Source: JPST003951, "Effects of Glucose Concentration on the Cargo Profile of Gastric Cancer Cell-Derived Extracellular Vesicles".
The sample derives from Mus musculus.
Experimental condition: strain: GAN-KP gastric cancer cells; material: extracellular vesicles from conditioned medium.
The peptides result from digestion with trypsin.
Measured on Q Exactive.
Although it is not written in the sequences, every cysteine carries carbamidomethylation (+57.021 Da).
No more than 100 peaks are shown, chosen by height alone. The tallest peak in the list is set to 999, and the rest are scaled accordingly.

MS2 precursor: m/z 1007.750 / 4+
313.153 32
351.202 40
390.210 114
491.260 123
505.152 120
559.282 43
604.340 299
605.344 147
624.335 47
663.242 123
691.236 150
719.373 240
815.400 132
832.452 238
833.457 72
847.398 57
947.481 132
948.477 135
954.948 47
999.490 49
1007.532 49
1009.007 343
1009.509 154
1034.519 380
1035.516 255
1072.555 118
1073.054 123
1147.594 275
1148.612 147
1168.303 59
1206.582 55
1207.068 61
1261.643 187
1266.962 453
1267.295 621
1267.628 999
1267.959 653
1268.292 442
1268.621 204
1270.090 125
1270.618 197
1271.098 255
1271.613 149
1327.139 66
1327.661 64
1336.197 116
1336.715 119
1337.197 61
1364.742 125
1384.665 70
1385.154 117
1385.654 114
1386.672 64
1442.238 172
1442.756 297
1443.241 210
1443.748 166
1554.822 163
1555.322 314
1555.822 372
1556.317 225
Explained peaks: y3 390.210, y4 491.260, y5 604.340, y6 719.373, y7 832.452, y8 947.481, y9 1034.519, y10 1147.594, y19 2+ 1072.555, y24 2+ 1336.197, y26 2+ 1442.238, y28 2+ 1554.822, y33 3+ 1266.962, b24 2+ 1384.665, PCSC internal 505.152, PKPDSV internal 624.335, PCSCW internal 691.236, y5 isotope 605.344, y7 isotope 833.457, y8 isotope 948.477, y9 isotope 1035.516, y19 2+ isotope 1073.054, y33 3+ isotope 1267.295, y33 3+ 2nd isotope 1267.628, y33 3+ 3rd isotope 1267.959, y28 2+ isotope 1555.322, y28 2+ 2nd isotope 1555.822, y28 2+ 3rd isotope 1556.317
Peptide matches:
  TQPCSCWPKPDSVVLEWRPGSTAQILSDLDLTSQR, probable
Bonds covered: 14 of 34; Residues whose order the peaks leave open: T1-Q2, P3-W7, P8-K9, P10-D11, S12-E16, W17-Q24, S33-R35